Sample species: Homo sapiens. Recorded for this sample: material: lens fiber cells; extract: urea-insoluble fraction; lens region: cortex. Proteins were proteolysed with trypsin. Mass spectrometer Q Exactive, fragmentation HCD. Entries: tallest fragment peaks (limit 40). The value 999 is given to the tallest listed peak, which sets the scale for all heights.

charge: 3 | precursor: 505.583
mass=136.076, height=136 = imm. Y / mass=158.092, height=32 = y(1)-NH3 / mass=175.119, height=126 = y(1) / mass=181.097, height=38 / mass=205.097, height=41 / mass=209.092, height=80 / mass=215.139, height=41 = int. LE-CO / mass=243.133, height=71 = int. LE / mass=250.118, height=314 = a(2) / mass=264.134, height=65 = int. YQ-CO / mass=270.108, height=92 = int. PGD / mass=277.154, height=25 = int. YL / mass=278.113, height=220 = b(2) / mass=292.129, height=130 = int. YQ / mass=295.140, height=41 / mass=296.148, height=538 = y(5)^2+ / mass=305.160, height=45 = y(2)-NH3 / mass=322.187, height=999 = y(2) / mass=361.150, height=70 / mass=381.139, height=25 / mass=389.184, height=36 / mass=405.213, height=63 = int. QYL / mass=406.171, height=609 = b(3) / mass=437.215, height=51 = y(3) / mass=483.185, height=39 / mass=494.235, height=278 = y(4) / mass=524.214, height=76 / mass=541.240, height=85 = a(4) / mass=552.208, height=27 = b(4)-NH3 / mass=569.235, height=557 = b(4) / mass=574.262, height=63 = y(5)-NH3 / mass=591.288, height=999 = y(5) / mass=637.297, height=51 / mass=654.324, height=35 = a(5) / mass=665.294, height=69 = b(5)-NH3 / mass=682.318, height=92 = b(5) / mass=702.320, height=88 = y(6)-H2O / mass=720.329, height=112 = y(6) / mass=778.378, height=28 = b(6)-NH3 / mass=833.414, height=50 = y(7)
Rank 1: [Carbamidomethyl]-GYQYLLEPGDFR, 75%
Precursor neutral mass: 1513.727 Da